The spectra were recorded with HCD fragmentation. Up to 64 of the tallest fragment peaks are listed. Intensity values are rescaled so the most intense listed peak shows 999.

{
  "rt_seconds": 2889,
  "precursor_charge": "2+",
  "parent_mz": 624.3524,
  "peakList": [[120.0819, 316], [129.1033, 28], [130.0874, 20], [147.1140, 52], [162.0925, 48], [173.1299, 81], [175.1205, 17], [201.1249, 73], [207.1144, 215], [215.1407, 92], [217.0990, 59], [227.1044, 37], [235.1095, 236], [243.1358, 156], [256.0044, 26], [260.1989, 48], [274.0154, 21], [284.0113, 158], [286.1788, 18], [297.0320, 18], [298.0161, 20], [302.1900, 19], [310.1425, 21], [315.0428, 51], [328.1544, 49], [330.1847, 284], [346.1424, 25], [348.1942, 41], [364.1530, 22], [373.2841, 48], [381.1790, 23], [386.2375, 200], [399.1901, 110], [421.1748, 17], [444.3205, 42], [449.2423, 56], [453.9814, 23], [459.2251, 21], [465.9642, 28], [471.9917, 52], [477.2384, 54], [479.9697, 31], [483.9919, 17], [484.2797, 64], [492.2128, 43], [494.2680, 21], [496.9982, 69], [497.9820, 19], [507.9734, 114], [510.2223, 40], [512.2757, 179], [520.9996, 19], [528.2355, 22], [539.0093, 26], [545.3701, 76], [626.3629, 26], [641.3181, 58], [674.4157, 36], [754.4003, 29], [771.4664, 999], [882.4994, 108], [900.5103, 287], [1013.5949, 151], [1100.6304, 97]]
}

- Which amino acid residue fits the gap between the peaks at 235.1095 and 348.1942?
  The gap is 113.0847, which matches leucine or isoleucine (L/I), residue mass 113.0841.

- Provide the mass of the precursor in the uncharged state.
  A neutral mass of 1246.690 Da follows from (m/z − 1.00728) × 2.

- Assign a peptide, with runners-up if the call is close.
  FSIEPETAIIK [confident, 99%]

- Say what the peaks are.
  y1 at 147.1140, y2 at 260.1989, y3 at 373.2841, y4 at 444.3205, y5 at 545.3701, y6 at 674.4157, y7 at 771.4664, y7^2+ at 386.2375, y8 at 900.5103, y9 at 1013.5949, y10 at 1100.6304, b2 at 235.1095, b3 at 348.1942, b4 at 477.2384, y1-H2O at 129.1033, y1-NH3 at 130.0874, y8-H2O at 882.4994, b2-H2O at 217.0990, b3-H2O at 330.1847, b4-H2O at 459.2251, a2 at 207.1144, a4 at 449.2423, int SI-CO at 173.1299, int SI at 201.1249, int IE-CO at 215.1407, int EP at 227.1044, int IE at 243.1358, int TAI at 286.1788, int PET-H2O at 310.1425, int PET at 328.1544, int PETA at 399.1901, int PETAI at 512.2757, imm. F at 120.0819

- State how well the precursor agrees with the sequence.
  The error is +7.5 ppm, given a calculated m/z of 624.3477.

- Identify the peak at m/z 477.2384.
  The signal at m/z 477.2384 is annotated b4: the first 4 residues (FSIE), charge 1+.

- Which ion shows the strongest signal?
  Identity of m/z 771.4664: y7 - the last 7 residues (PETAIIK), charge 1+.